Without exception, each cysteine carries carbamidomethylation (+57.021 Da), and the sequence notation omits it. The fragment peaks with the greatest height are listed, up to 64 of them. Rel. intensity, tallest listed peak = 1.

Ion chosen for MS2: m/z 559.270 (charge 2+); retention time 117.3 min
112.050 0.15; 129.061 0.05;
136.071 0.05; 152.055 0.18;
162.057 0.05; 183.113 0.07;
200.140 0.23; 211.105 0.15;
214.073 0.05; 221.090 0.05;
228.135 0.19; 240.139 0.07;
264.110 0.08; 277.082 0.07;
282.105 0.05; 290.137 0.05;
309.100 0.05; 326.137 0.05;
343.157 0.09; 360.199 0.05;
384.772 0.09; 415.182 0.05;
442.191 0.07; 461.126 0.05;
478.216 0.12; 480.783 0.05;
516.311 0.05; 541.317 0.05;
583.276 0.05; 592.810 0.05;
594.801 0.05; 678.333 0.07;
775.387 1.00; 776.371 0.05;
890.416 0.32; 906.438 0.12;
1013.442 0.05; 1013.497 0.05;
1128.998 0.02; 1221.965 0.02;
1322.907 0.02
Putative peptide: NLDPSISDEK, probability 0.90
Modified residues: none
Molecular formula: C46H76N12O20
Monoisotopic mass: 1116.5299 Da
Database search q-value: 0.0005
Protein match: Polyadenylate-binding protein 2 (PAB2, P42731)
Location: 324-333
Species: Arabidopsis thaliana
Neutral mass: 1116.525 Da
Stretches of unproven order: N1-L2, S5-I6, S7-K10
What each peak is:
200.14  a2
211.11  b2-NH3
228.14  b2
326.14  b3-NH3
478.22  y4
678.33  y6
775.39  y7
890.42  y8

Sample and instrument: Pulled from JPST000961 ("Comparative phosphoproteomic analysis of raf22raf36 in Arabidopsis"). The sample was sourced from Arabidopsis thaliana. The proteins were cleaved with trypsin. Instrument: TripleTOF 5600.